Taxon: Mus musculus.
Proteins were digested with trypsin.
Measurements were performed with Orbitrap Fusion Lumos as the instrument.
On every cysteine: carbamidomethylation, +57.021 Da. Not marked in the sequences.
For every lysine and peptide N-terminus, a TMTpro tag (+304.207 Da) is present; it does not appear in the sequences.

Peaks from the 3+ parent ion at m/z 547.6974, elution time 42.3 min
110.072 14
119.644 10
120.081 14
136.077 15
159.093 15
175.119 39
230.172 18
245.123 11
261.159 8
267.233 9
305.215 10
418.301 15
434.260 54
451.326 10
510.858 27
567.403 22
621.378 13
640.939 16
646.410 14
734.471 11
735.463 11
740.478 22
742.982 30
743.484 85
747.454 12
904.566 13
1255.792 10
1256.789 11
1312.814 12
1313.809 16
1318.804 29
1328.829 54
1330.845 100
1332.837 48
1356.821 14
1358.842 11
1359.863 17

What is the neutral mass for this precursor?
M = (m/z − 1.00728) × 3 = 1640.070 Da.

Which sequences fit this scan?
1) KGIILFVSR, high

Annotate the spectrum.
175.119: y1; 510.858: b4 2+; 567.403: b5 2+; 640.939: b6 2+; 120.081: immonium F; 904.566: y8; 621.378: y5; 245.123: y2-NH3; 734.471: y6; 305.215: whole tag

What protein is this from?
Small ribosomal subunit protein uS2m (Mrps2, Q924T2), residues 136 to 144.

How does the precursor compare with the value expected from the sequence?
The calculated m/z is 547.6951, so the error is +4.2 ppm.

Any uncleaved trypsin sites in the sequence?
The missed-cleavage count is 1, with no cut after K1.

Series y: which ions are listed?
y1, y5, y6 and y8.